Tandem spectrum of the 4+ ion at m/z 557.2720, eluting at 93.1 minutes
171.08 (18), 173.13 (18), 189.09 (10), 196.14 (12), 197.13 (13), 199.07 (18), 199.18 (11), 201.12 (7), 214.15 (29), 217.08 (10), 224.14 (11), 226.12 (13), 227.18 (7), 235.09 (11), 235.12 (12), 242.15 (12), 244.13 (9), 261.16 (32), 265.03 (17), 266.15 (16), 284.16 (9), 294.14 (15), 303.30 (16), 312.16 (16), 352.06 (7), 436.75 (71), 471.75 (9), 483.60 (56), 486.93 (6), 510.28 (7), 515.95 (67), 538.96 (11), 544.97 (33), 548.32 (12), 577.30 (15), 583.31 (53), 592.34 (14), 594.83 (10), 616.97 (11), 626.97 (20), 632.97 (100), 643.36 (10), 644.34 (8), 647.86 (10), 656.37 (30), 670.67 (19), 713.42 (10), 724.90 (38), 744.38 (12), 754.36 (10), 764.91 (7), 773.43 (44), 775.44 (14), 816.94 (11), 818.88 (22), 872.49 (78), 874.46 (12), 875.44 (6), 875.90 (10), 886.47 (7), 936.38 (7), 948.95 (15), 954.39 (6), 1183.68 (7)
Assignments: {"y2 +NK": 261.16, "y6": 713.42, "y10": 1183.68, "y10²⁺": 592.34, "y11²⁺ +Q": 656.37, "y12²⁺ +H": 724.90, "y12³⁺": 483.60, "y13²⁺ +P": 773.43, "y13³⁺": 515.95, "y14²⁺ +S": 816.94, "y14³⁺": 544.97, "y15²⁺ +D": 874.46, "y15³⁺": 583.31, "y16²⁺ +C(mmts)": 948.95, "y16³⁺": 632.97, "y17³⁺ +L": 670.67, "b2 +ES": 217.08, "y2-NH3": 244.13, "y11-NH3²⁺": 647.86, "y13-NH3²⁺": 764.91, "b2-H2O": 199.07, "b3-H2O": 312.16, "a2": 189.09, "SL-CO internal": 173.13, "LL-CO internal": 199.18, "SL internal": 201.12, "LL internal": 227.18, "PH internal": 235.12, "C(mmts)D internal": 265.03, "C(mmts)DS internal": 352.06}
Top candidate: ESLC(mmts)DSPHQNLSRPLLENK
Posterior probability: 99%
Modified residues: methylthio (MMTS) blocking on C4 | Chemical formula: C92H152N28O32S2 | Monoisotopic mass: 2225.0569 Da | Mass error: +0.9 ppm | Explained intensity: 57% | Backbone bonds with an ion: 10 of 18 | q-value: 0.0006 | From protein: U2 snRNP-associated SURP motif-containing protein (U2surp, Q6NV83) | Organism: Mus musculus | Observed mass: 2225.059 Da | Residues the ladder does not order: E1-S2, N10-R13, P14-E17, N18-K19

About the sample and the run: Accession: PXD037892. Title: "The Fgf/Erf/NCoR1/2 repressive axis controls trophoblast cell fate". Species sampled: Mus musculus. Sample details: strain: TSGFP trophoblast stem cell line; material: trophoblast stem cells; genotype: Tbl1x-3xFlag overexpression; treatment: PD0325901; dose: 3 µM; extract: anti-FLAG co-immunoprecipitation of nuclear extract, on-bead digest; method: Q Exactive HF. Proteins were digested with trypsin. Fragmentation technique: HCD.